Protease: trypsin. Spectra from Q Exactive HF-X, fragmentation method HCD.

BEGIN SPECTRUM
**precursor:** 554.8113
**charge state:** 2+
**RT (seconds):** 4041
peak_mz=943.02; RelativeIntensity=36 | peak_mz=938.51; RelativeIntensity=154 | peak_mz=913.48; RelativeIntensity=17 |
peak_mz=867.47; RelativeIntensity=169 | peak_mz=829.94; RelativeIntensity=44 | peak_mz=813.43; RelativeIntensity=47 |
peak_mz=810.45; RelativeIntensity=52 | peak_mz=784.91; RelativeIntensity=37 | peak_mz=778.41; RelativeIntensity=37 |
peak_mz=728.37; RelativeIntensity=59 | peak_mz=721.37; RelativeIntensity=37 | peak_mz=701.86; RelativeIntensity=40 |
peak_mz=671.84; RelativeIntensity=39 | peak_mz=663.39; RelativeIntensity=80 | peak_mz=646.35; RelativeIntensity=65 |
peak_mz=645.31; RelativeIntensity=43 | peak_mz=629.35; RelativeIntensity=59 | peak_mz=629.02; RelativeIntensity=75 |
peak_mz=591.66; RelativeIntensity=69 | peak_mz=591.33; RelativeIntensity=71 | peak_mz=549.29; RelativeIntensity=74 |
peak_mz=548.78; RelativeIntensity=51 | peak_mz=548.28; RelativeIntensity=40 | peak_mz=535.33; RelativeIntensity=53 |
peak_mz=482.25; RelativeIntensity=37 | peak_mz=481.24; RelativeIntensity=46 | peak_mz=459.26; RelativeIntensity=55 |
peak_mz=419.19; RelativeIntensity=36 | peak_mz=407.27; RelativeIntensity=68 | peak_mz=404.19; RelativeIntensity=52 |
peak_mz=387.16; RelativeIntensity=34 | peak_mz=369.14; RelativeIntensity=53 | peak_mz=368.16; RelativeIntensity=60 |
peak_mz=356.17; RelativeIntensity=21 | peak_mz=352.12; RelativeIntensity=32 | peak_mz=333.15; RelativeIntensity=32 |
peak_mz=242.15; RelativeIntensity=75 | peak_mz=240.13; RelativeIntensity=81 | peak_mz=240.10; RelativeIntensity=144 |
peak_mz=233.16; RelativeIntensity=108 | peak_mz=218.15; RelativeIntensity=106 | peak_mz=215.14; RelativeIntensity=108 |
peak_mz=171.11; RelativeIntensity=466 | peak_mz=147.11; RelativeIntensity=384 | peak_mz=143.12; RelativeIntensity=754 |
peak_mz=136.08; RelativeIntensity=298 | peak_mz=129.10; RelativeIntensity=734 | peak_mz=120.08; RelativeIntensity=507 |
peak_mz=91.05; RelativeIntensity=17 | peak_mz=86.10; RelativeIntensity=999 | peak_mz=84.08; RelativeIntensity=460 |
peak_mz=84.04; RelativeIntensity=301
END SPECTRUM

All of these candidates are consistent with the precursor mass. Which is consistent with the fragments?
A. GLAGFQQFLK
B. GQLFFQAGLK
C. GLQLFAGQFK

A
Matches among the b and y ions: 9 for A, 4 for B and 4 for C.

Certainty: 99%
Peak annotations: imm. L/I = 86.10 | a2 = 143.12 | y1-H2O = 129.10 | imm. F = 120.08 | b2 = 171.11 | imm. K-NH3 = 84.08 | y1 = 147.11 | imm. Q-NH3 = 84.04 | y7 = 867.47 | y8 = 938.51 | y5 = 663.39 | b3 = 242.15 | y3 = 407.27 | y5-NH3 = 646.35 | y4 = 535.33 | y6 = 810.45 | int FQQ = 404.19 | int GFQ = 333.15